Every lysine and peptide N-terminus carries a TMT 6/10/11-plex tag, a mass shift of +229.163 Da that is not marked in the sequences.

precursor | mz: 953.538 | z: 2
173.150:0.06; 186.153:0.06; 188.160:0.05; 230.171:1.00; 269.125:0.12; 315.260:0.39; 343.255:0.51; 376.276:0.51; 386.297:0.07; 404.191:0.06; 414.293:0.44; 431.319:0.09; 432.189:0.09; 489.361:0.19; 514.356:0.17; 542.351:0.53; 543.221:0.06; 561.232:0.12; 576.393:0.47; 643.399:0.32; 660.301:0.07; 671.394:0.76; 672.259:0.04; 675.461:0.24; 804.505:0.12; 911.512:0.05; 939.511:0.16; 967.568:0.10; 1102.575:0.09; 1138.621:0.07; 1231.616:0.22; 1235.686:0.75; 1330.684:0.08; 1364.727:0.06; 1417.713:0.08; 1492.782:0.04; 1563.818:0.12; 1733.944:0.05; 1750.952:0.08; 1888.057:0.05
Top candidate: IAQEPGNYEVSIK [0.99]
Mods: only the fixed ones
Formula: C80[13C]8H142N18[15N]2O26
Cleavages seen: 10 of 12
Protein's organism: Canis lupus
Neutral mass: 1905.061 Da
Specificity: one end was not made by the enzyme
Order not shown by the fragments: P5-N7
Identified fragments: 230.171 [tag ion], 671.394 [b(4)], 1235.686 [y(9)], 542.351 [b(3)], 343.255 [b(1)], 376.276 [y(1)], 576.393 [y(3)], 414.293 [b(2)], 315.260 [a(1)], 643.399 [a(4)], 675.461 [y(4)], 1231.616 [b(9)], 489.361 [y(2)], 514.356 [a(3)], 939.511 [b(7)], 561.232 [PGNYE internal], 804.505 [y(5)], 1563.818 [y(12)], 269.125 [PGN internal], 967.568 [y(6)], 432.189 [PGNY internal], 1102.575 [b(8)], 1330.684 [b(10)], 1417.713 [b(11)], 660.301 [PGNYEV internal], 386.297 [a(2)], 1364.727 [y(10)], 911.512 [a(7)], 1492.782 [y(11)]

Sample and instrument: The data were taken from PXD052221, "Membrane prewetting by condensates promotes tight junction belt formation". Material from Canis lupus familiaris was analysed. Recorded for this sample: strain: MDCK-II. For digestion, trypsin was used. Instrument = Orbitrap Fusion Lumos.